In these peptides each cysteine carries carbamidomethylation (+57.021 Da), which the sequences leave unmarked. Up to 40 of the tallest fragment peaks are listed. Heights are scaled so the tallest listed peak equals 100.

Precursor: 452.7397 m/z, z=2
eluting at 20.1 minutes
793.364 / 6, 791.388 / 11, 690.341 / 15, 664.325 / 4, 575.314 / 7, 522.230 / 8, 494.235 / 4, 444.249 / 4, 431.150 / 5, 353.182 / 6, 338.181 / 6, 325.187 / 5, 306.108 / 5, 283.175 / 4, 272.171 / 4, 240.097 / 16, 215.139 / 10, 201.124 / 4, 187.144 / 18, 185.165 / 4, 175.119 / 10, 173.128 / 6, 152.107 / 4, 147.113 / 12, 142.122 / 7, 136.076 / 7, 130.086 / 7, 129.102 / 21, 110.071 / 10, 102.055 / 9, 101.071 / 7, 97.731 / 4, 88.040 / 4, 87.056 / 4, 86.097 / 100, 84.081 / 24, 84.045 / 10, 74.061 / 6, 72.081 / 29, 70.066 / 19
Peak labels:
86.10  Imm-L/I
84.08  Imm-K-17
129.10  y1-18
187.14  a2
690.34  y6
147.11  y1
791.39  y7
215.14  b2
575.31  y5
130.09  y1-17
74.06  Imm-T
431.15  int DSNN
88.04  Imm-D
87.06  Imm-N
Best match: LTDSNNIK - 99%
PTMs: none; Theoretical neutral mass: 903.4662 Da; Observed mass: 903.465 Da; Order not shown by the fragments: S4-I7

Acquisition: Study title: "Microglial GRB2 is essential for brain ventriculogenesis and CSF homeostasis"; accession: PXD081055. Organism: Mus musculus. Sample conditions: material: whole brain; genotype: wild type (Grb2 fl/fl control). Peptides were produced with trypsin as the protease. Peptides were fragmented with HCD and the spectra were recorded on Q Exactive Plus.